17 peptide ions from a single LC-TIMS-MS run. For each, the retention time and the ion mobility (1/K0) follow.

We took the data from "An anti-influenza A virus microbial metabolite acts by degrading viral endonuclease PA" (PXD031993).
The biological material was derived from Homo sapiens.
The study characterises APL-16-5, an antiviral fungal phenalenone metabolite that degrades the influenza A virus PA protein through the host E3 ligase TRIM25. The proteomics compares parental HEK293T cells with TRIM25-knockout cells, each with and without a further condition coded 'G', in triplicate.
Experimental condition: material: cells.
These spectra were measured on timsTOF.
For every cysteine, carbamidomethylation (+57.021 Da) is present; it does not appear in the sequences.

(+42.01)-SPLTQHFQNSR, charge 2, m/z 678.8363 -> 1/K0 0.979, RT 24.6 min
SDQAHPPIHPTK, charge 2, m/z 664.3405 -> 1/K0 0.977, RT 7.6 min
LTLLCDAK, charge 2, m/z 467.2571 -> 1/K0 0.825, RT 35.6 min
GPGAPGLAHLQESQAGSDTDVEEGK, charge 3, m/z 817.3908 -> 1/K0 0.930, RT 31.4 min
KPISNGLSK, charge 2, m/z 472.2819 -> 1/K0 0.814, RT 6.6 min
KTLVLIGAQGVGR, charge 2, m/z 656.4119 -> 1/K0 0.996, RT 37.4 min
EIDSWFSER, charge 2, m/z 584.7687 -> 1/K0 0.899, RT 51.9 min
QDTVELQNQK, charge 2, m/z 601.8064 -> 1/K0 0.915, RT 12.5 min
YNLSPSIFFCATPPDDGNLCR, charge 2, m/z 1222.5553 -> 1/K0 1.274, RT 79.8 min
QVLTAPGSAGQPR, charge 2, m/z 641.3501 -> 1/K0 0.951, RT 20.3 min
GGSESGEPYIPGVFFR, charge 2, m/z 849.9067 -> 1/K0 1.060, RT 73.3 min
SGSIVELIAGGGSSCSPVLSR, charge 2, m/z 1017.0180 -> 1/K0 1.189, RT 71.8 min
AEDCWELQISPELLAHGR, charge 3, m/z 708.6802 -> 1/K0 0.970, RT 70.1 min
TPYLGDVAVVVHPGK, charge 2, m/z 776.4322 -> 1/K0 1.112, RT 51.3 min
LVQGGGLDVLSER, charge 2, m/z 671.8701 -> 1/K0 0.976, RT 47.0 min
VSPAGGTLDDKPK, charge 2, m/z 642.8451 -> 1/K0 0.999, RT 10.6 min
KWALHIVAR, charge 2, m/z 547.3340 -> 1/K0 0.908, RT 29.9 min